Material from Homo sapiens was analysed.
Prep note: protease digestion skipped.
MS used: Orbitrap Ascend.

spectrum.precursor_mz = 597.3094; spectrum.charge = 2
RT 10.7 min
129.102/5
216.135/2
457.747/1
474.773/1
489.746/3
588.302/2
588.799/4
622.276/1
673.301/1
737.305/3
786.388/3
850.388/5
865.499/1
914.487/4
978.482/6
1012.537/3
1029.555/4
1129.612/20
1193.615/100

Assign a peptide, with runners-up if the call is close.
SKKIDRHM(+15.99)Y (confidence 99%)

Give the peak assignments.
* 1193.615 = prec
* 978.482 = y7
* 850.388 = y6
* 914.487 = y7-CH4SO
* 588.799 = prec-NH3^2
* 489.746 = y7^2
* 1012.537 = b8
* 737.305 = y5
* 786.388 = y6-CH4SO
* 588.302 = prec-H2O^2
* 216.135 = b2
* 622.276 = y4
* 457.747 = y7-CH4SO^2
* 865.499 = b7

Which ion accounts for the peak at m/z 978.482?
At m/z 978.482: y7, corresponding to the last 7 residues (KIDRHMY), charge 1+.

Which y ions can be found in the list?
y4, y5, y6 and y7.

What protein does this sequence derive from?
Large ribosomal subunit protein eL19 (RPL19, P84098), residues 112 to 120.

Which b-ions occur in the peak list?
b2, b7 and b8.